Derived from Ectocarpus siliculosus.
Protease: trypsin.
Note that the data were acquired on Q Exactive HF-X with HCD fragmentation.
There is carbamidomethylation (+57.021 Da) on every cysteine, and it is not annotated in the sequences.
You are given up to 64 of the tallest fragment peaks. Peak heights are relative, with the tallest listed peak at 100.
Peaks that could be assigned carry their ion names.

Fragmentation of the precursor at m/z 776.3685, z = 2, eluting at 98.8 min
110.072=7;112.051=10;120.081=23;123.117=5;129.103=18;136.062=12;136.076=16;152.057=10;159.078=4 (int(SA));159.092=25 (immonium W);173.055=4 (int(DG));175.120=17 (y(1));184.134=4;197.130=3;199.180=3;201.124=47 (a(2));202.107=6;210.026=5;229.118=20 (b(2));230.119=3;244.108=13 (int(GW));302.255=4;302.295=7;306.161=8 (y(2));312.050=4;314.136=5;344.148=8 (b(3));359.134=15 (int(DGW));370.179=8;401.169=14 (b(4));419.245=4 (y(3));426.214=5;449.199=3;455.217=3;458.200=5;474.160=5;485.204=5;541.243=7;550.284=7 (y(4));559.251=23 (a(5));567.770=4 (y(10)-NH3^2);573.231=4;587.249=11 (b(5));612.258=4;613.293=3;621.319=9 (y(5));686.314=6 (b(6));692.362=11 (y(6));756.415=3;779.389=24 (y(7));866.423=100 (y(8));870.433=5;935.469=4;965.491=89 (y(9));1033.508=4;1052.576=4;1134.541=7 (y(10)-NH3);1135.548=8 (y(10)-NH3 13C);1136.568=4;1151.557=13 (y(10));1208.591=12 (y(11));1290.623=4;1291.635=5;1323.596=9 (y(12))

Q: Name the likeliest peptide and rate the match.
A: DLDGWVSSAAMLMR - very high, 99%

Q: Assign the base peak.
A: m/z 866.423 is labelled y(8), which refers to the last 8 residues (SSAAMLMR), charge 1+.

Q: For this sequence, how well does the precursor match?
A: Referenced to the computed m/z of 776.3683, the error is +0.2 ppm.